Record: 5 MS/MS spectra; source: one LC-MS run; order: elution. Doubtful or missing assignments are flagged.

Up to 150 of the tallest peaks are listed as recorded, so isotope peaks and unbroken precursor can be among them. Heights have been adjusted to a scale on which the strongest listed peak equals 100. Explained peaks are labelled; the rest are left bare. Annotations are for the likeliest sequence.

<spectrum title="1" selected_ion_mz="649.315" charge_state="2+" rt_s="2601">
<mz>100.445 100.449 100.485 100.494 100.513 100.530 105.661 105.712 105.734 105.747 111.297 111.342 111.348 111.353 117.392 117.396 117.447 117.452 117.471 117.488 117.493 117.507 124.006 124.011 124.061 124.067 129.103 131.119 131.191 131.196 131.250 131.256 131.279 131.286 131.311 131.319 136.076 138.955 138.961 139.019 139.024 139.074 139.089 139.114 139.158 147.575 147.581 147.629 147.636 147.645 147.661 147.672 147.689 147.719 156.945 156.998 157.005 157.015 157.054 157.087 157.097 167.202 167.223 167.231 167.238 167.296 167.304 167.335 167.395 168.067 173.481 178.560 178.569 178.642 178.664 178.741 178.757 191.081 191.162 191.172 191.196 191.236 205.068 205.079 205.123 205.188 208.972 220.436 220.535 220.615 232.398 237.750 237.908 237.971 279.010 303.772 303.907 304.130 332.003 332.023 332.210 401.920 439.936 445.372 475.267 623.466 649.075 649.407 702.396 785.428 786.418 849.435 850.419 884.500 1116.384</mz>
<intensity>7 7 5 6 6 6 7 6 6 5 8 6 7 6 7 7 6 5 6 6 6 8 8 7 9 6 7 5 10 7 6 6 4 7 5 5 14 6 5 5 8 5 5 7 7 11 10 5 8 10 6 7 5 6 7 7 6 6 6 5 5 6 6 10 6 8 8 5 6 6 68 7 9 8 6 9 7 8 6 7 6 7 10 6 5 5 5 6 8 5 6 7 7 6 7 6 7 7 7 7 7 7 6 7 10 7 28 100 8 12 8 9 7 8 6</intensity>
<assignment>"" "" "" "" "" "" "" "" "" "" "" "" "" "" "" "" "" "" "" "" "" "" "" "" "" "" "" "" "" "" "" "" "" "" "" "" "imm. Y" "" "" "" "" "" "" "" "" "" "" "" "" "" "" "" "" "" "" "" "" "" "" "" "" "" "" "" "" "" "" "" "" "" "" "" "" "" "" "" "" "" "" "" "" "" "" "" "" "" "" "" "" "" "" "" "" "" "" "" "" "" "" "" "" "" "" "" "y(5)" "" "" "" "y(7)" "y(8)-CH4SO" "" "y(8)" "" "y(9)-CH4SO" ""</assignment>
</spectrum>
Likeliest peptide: EGYVM(ox)LNGATAR
Match probability: 90%
PTMs: oxidation on M5
Calculated monoisotopic mass: 1296.6132 Da
Order taken from the database: E1-V4, L6-N7, G8-R12

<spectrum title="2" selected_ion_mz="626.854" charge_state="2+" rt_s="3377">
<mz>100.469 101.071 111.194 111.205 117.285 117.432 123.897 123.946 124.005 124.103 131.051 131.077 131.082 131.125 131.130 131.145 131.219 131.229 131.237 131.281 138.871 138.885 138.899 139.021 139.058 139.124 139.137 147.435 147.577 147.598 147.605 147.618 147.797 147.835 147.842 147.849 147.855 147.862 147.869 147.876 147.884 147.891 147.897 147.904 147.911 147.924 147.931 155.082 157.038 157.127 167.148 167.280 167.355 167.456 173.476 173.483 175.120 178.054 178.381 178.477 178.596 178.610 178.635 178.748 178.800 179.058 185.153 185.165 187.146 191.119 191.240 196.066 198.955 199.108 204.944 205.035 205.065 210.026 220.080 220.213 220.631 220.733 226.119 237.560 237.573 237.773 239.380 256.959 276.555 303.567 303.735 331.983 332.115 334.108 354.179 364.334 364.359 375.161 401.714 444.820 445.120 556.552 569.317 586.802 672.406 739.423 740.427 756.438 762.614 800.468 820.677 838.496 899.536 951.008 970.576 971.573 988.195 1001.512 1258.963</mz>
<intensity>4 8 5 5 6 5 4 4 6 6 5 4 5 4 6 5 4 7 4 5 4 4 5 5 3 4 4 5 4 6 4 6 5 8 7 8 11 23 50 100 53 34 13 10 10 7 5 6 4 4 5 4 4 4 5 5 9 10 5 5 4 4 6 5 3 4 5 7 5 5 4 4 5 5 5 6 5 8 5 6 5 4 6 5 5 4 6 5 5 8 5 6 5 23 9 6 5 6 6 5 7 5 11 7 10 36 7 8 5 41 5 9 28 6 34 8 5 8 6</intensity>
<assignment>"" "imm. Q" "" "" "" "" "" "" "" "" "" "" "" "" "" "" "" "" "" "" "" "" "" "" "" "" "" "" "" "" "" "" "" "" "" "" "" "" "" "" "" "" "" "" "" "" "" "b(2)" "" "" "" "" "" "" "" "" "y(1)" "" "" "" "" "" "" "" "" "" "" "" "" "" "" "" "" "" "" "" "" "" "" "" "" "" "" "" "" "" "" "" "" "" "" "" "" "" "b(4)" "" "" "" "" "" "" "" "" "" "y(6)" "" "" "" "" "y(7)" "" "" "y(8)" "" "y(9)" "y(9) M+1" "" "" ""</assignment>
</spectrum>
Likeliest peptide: GPQAVQGILVDR
Match probability: 90%
PTMs: none
Calculated monoisotopic mass: 1251.6935 Da
Order taken from the database: G1-P2, G7-D11

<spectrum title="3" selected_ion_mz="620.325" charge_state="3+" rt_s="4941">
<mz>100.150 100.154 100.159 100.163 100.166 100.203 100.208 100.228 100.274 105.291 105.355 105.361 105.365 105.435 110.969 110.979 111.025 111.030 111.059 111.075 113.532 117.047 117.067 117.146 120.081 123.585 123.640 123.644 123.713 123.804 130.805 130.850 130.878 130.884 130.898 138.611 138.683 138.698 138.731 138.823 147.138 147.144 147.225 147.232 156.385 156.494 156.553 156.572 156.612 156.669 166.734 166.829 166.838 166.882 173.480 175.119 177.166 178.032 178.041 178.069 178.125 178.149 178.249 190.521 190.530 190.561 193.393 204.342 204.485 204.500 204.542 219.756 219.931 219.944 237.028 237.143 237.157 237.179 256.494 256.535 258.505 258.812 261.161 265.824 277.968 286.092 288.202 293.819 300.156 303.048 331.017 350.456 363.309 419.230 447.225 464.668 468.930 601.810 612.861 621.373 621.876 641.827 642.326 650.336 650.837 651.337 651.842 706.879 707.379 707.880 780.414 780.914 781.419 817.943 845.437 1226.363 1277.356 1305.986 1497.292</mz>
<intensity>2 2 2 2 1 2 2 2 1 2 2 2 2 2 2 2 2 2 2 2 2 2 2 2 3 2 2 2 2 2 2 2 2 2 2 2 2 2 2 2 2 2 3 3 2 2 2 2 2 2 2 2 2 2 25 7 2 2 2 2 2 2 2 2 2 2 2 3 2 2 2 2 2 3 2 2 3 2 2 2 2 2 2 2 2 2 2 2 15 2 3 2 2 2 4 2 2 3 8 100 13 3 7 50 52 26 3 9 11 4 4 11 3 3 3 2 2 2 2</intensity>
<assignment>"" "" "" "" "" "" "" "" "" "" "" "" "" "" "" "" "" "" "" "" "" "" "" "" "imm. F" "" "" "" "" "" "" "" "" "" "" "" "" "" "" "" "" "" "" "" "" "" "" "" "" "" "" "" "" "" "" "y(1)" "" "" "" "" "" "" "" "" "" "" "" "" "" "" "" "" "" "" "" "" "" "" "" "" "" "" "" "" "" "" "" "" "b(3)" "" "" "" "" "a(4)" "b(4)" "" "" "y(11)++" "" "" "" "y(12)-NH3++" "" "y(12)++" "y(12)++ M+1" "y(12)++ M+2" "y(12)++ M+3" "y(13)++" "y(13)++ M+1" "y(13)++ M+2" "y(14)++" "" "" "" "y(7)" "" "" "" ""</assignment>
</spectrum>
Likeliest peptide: ADIFIPSGGRPNTINMR
Match probability: 90%
PTMs: none
Calculated monoisotopic mass: 1857.9520 Da
Order taken from the database: A1-I3, S7-R10, P11-M16

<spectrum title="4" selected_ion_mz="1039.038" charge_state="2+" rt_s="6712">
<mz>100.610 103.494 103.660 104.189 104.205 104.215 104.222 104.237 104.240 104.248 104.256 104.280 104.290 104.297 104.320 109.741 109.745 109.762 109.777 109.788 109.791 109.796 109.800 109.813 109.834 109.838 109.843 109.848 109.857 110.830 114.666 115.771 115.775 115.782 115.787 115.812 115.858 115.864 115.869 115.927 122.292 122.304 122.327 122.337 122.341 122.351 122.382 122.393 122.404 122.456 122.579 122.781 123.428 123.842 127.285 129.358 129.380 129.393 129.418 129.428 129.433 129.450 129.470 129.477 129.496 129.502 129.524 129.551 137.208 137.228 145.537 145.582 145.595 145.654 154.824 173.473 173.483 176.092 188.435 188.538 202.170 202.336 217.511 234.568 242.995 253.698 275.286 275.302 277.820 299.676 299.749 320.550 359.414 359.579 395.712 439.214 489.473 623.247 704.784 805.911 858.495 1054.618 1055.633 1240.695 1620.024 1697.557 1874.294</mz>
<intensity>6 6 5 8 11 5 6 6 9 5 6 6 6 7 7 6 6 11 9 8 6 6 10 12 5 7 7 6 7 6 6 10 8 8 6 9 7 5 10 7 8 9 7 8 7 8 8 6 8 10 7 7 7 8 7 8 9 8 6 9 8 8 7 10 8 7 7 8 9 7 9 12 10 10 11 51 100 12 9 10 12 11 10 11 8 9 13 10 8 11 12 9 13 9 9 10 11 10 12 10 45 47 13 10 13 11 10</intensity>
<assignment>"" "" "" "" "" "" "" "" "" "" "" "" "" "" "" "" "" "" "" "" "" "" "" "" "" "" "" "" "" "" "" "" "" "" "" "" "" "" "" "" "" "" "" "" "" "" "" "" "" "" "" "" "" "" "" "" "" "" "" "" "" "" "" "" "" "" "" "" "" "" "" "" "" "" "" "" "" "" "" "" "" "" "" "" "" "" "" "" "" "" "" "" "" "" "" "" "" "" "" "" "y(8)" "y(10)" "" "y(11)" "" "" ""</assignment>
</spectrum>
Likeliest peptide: MTLADGTFWPVPVTLDVSK
Match probability: 60%
Lower-ranked matches: something unlisted [40%]

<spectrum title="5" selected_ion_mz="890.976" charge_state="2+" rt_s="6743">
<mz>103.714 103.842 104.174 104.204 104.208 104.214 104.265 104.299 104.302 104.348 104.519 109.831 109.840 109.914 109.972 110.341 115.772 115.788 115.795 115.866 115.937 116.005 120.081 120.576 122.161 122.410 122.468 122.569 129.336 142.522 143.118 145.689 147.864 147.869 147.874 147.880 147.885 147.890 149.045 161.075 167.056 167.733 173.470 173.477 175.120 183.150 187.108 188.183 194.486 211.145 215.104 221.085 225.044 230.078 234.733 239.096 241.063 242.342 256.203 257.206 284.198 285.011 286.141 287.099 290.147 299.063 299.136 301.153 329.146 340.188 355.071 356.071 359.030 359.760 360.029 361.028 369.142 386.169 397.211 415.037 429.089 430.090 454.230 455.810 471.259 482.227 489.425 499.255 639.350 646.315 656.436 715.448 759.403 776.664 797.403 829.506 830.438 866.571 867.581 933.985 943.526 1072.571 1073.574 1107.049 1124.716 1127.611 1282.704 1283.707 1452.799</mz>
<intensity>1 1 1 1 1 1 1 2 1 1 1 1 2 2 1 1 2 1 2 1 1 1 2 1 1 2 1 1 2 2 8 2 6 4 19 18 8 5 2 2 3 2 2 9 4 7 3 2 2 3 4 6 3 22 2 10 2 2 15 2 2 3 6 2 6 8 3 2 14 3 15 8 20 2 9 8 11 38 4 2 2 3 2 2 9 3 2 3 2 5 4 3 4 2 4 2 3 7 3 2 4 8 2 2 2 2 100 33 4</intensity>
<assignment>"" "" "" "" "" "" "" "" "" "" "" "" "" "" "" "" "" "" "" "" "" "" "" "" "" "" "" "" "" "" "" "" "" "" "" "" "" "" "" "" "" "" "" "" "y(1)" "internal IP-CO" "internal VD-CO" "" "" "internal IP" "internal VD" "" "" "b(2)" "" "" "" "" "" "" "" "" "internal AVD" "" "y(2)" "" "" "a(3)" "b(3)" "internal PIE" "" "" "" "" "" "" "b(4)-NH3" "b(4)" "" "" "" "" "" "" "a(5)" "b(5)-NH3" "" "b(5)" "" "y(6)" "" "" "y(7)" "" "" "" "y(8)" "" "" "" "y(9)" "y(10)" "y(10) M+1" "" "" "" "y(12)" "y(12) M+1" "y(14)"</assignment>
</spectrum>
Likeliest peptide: DNVGIPIELALAAVDDR
Match probability: 99%
PTMs: none
Calculated monoisotopic mass: 1779.9367 Da
Order taken from the database: D1-N2, P6-I7, A12-D15

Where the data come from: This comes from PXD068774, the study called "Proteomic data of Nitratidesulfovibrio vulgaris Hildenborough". Sample organism: Nitratidesulfovibrio vulgaris str. Hildenborough. Sample details: strain: Hildenborough DSM 644; material: whole cell pellet; treatment: no sulfamethoxazole; dose: 0 µM; medium: hydrogen, acetate, sulfate; time: day 31, late stationary phase; extract: tryptic digest of crude extract. Enzyme used for proteolysis: trypsin. Acquisition details: instrument Orbitrap Fusion, fragmentation HCD.